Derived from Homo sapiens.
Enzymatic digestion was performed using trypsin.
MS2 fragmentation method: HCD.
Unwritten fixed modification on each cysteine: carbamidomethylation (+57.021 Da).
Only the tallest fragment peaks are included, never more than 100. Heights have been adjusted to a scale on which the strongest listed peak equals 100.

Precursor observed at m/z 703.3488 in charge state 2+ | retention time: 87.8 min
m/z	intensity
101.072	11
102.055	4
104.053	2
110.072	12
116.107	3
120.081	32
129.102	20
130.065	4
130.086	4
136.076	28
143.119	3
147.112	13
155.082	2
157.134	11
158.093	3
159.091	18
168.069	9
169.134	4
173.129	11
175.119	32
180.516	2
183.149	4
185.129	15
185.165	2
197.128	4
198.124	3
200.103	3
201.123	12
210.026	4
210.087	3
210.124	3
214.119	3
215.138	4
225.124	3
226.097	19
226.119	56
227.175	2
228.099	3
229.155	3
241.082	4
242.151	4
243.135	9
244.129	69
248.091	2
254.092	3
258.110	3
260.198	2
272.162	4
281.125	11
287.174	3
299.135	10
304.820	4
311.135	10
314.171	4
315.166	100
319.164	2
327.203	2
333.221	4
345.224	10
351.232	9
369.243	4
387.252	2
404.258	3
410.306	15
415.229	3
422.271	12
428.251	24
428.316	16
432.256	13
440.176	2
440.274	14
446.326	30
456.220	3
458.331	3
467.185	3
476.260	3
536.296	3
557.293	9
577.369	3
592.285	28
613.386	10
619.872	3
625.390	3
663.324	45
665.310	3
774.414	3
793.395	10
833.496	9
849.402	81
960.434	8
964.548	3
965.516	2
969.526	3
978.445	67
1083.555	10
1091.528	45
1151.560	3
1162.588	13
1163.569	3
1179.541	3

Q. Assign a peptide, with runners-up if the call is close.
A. {"[Carbamyl]-SLALEWACSGIR": "confident"}

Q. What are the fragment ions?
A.
102.06  immonium E
157.13  internal LA-CO
158.09  y1-NH3+
159.09  immonium W
175.12  y1+
185.13  internal LA
215.14  internal LE-CO
225.12  internal LE-H2O
226.12  b2-H2O+
243.14  internal LE
244.13  b2+
287.17  a3+
314.17  internal ALE
315.17  b3+
345.22  y3+
415.23  y4-NH3+
428.25  b4+
432.26  y4+
557.29  b5+
592.29  y5+
663.32  y6+
849.40  y7+
960.43  y8-H2O+
978.45  y8+
1091.53  y9+

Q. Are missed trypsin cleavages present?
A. Missed cleavages: none.

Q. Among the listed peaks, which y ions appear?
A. y1, y3, y4, y5, y6, y7, y8 and y9.